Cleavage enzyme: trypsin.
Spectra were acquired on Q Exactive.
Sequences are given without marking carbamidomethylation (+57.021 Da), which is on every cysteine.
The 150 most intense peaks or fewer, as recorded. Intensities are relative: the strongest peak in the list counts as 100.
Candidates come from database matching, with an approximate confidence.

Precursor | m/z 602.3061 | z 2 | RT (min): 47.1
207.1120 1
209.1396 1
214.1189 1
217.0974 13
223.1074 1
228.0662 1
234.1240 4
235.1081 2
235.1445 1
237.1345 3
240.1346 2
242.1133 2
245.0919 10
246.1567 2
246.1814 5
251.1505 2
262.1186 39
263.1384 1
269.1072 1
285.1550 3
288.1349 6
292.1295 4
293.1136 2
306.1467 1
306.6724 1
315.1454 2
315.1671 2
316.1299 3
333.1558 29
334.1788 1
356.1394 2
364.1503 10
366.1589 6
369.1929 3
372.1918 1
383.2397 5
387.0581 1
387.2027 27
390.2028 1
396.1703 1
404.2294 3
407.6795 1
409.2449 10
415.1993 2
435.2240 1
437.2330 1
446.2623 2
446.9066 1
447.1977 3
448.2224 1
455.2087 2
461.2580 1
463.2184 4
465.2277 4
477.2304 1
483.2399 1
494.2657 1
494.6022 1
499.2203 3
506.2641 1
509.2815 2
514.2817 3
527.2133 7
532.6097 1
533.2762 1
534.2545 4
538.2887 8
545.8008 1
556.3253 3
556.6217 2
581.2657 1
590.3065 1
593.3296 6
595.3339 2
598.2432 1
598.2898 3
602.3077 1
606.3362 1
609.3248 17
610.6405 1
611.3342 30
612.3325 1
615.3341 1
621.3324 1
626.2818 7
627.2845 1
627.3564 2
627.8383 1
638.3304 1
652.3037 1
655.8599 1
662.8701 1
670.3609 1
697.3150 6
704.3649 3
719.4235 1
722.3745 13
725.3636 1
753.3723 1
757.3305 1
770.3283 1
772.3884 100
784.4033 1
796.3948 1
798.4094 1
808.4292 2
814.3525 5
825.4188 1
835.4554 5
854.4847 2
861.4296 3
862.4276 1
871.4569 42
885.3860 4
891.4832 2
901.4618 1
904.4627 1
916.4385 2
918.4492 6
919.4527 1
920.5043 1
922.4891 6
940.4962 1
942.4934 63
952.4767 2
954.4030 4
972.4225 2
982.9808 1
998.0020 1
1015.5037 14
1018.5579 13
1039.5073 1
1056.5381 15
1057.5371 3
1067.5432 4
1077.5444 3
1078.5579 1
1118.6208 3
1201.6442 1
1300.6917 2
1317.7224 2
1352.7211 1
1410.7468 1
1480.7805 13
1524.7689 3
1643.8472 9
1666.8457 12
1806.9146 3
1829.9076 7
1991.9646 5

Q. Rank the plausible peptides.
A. FNAVYAEYVK, firm, 99%

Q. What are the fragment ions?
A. 207.1120 (YA-CO internal), 234.1240 (a2), 235.1081 (YA internal), 235.1445 (VY-CO internal), 245.0919 (b2-NH3), 246.1814 (y2), 262.1186 (b2), 263.1384 (VY internal), 285.1550 (NAV internal), 293.1136 (EY internal), 315.1454 (b3-H2O), 316.1299 (b3-NH3), 333.1558 (b3), 334.1788 (AVY internal), 364.1503 (YAE internal), 409.2449 (y3), 415.1993 (b4-NH3), 448.2224 (NAVY internal), 463.2184 (VYAE internal), 527.2133 (YAEY internal), 538.2887 (y4), 602.3077 (parent++), 609.3248 (y5), 772.3884 (y6), 871.4569 (y7), 942.4934 (y8), 1056.5381 (y9), 1057.5371 (y9 isotope)
Likely interfering peptide: MSHVSTGGGASLEFLEGK/3 at m/z 602.96, with 356.1394 (b3), 446.2623 (y4), 455.2087 (b4), 593.3296 (y5), 722.3745 (y6), 757.3305 (b8), 814.3525 (b9), 835.4554 (y7), 885.3860 (b10), 922.4891 (y8), 972.4225 (b11)